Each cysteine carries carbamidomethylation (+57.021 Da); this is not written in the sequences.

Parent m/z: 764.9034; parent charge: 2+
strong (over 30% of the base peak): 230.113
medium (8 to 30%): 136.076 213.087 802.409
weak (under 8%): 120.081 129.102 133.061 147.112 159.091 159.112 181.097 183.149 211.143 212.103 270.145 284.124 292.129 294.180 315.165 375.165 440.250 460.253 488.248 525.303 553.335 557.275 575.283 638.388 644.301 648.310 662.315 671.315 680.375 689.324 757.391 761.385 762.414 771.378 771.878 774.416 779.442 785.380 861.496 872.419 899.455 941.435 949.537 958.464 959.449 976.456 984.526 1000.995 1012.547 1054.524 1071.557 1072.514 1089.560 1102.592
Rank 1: SSIPNYLSNLPIPN
Estimated probability: 0.90
Monoisotopic mass: 1527.7933 Da | Protein: Iron-binding zinc finger CDGSH type domain-containing protein (NEZAVI_LOCUS13911, A0A9P0HN64) | Position in protein: 10-23 | Taxon: Nezara viridula | Precursor neutral mass: 1527.792 Da | Order not fixed by the main ion series: S1-Y6, L7-N9, P11-I12
Annotation:
133.061  y1
230.113  y2
440.250  y4
553.335  y5
662.315  b6
1089.560  b10
212.103  y2-18
213.087  y2-17
1012.547  y9-18
270.145  b3-18
644.301  b6-18
757.391  b7-18
958.464  b9-18
959.449  b9-17
1071.557  b10-18
183.149  internal IP-28
211.143  internal IP
315.165  internal LSN
375.165  internal PNY
488.248  internal IPNY
575.283  internal PNYLS
689.324  internal PNYLSN
136.076  Y immonium

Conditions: Derived from Nezara viridula. The digesting enzyme was trypsin. The spectra were recorded on Q Exactive Plus.